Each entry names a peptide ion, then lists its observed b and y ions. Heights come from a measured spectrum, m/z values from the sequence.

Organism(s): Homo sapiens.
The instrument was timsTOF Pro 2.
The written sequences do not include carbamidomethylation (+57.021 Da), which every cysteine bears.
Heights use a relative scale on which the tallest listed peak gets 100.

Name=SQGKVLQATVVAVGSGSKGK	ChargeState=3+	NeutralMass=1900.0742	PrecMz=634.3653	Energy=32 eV
peak_mz, Relative intensity, label
1182.684, 4, b12
1111.647, 18, b11
1012.579, 32, b10
988.579, 9, y11
913.510, 26, b9
889.510, 35, y10
843.499, 46, y18(2+)
814.988, 38, y17(2+)
812.462, 46, b8
790.442, 93, y9
741.425, 49, b7
719.405, 43, y8
701.407, 4, y15(2+)
644.865, 88, y14(2+)
641.380, 49, b13(2+)
620.336, 100, y7
613.367, 37, b6
591.846, 46, b12(2+)
580.835, 33, y13(2+)
563.315, 25, y6
556.327, 33, b11(2+)
506.793, 33, b10(2+)
500.283, 26, b5
476.283, 35, y5
457.259, 57, b9(2+)
445.259, 59, y10(2+)
419.261, 23, y4
406.735, 9, b8(2+)
401.214, 34, b4
395.725, 45, y9(2+)
360.206, 60, y8(2+)
332.229, 19, y3
282.161, 64, y6(2+)

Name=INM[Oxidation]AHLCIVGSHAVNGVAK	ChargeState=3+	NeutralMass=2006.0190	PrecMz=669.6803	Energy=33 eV
peak_mz, Relative intensity, label
1212.586, 19, b11
1068.533, 36, b9
1038.569, 64, y11
969.464, 56, b8
939.501, 22, y10
890.453, 50, y17(2+)
845.911, 70, b16(2+)
816.936, 23, y16(2+)
795.447, 69, y8
712.888, 72, y14(2+)
710.845, 77, b13(2+)
696.350, 62, b6
675.326, 95, b12(2+)
658.388, 81, y7
656.346, 88, y13(2+)
587.351, 67, y6
583.266, 52, b5
519.788, 63, y11(2+)
470.254, 84, y10(2+)
446.207, 57, b4
398.227, 100, y8(2+)
375.170, 76, b3
228.134, 79, b2

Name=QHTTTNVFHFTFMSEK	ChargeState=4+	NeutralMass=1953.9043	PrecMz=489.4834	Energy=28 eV
peak_mz, Relative intensity, label
1461.691, 5, b12
1173.540, 31, y9
1026.471, 21, y8
889.412, 13, y7
742.344, 26, y6
683.311, 58, b6
657.815, 44, b11(2+)
587.273, 58, y9(2+)
569.268, 43, b5
533.757, 49, b9(2+)
513.739, 72, y8(2+)
494.228, 63, y4
363.187, 57, y3
285.138, 61, b5(2+)
266.125, 62, b2
247.618, 100, y4(2+)

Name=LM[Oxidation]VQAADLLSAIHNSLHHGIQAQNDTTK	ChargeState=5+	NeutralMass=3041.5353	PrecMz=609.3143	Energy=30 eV
peak_mz, Relative intensity, label
1075.538, 17, y10
993.001, 37, y18(2+)
900.940, 100, y16(2+)
832.411, 59, y15(2+)
745.355, 39, b7
706.337, 10, y6
559.291, 4, b5
488.254, 23, b4

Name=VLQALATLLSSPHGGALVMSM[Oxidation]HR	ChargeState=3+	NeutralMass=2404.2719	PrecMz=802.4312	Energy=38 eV
peak_mz, Relative intensity, label
1482.694, 26, y14
1308.630, 46, y12
1211.577, 65, y11
1153.609, 39, y22(2+)
1116.087, 6, b22(2+)
1097.067, 62, y21(2+)
1074.518, 41, y10
1033.038, 60, y20(2+)
997.519, 70, y19(2+)
940.977, 56, y18(2+)
905.459, 72, y17(2+)
854.935, 82, y16(2+)
798.393, 7, y15(2+)
776.354, 30, y6
741.851, 94, y14(2+)
698.335, 100, y13(2+)
654.819, 65, y12(2+)
596.377, 56, b6
525.340, 48, b5
412.255, 36, b4
341.218, 62, b3

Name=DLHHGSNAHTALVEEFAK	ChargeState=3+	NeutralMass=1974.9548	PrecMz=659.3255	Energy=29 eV
peak_mz, Relative intensity, label
1007.541, 67, y9
906.493, 37, y8
874.429, 45, y16(2+)
835.456, 57, y7
832.370, 41, b8
806.379, 43, b15(2+)
805.900, 97, y15(2+)
737.370, 100, y14(2+)
722.372, 34, y6
677.337, 73, b13(2+)
623.304, 82, y5
572.803, 79, y10(2+)
571.260, 85, b11(2+)
535.742, 59, b10(2+)
494.261, 56, y4
485.218, 46, b9(2+)
366.177, 57, b3

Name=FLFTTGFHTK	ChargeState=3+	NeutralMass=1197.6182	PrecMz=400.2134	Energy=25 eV
peak_mz, Relative intensity, label
938.473, 82, y8
690.357, 100, y6
589.309, 88, y5
526.282, 10, y9(2+)
385.219, 97, y3

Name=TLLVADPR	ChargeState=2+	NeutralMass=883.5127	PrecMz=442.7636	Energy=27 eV
peak_mz, Relative intensity, label
670.388, 94, y6
557.304, 84, y5
458.236, 100, y4
387.199, 69, y3
328.223, 87, b3
272.172, 90, y2

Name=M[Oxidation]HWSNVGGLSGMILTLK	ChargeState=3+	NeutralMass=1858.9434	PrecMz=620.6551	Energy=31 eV
peak_mz, Relative intensity, label
1142.505, 75, b11
1089.634, 91, y11
1032.612, 80, y10
975.591, 80, y9
885.367, 89, b8
862.507, 69, y8
828.346, 9, b7
775.475, 80, y7
771.324, 34, b6
672.256, 66, b5
587.413, 39, y5
571.756, 76, b11(2+)
543.245, 69, b10(2+)
474.329, 84, y4
471.181, 43, b3
431.757, 100, y8(2+)